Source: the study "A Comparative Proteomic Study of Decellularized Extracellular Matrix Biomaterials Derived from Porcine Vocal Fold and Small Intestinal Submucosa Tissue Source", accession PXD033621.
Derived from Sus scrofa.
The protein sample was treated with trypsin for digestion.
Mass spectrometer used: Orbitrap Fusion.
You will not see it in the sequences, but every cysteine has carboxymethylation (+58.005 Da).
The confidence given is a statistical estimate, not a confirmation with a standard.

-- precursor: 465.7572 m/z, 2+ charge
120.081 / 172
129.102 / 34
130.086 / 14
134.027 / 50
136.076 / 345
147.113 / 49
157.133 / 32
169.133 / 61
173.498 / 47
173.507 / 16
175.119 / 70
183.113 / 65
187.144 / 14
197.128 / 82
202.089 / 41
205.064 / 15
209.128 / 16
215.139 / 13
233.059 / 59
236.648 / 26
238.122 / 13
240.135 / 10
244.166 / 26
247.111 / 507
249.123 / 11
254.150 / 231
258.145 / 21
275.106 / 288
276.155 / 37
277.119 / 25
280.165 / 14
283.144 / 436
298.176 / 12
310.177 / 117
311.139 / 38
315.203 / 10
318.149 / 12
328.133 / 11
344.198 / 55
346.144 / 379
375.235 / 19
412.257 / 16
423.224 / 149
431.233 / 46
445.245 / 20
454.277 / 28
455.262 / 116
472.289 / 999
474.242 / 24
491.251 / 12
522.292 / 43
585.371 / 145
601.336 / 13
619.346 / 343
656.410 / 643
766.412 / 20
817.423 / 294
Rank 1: LCAIPSLR
Conf.: confident, 99%
Molecular formula: C40H71N11O12S
Matched intensity: 57%
Backbone bonds with an ion: 6 of 7
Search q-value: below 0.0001
Measured neutral mass: 929.500 Da
Order not shown by the fragments: S6-L7
Fragment annotation: 472.29 (y4); 656.41 (y6); 247.11 (a2); 346.14 (b3); 817.42 (y7); 275.11 (b2); 585.37 (y5); 455.26 (y4-NH3); 175.12 (y1); 233.06 (internal CA); 454.28 (y4-H2O); 236.65 (y4 2+); 375.24 (y3); 205.06 (internal CA-CO); 280.17 (internal IPS-H2O); 318.15 (a3); 298.18 (internal IPS); 328.13 (b3-H2O)
Looks chimeric with: YFPVFEK (2+), giving 147.11 (y1); 276.16 (y2); 311.14 (b2); 423.22 (y3); 522.29 (y4); 619.35 (y5); 766.41 (y6)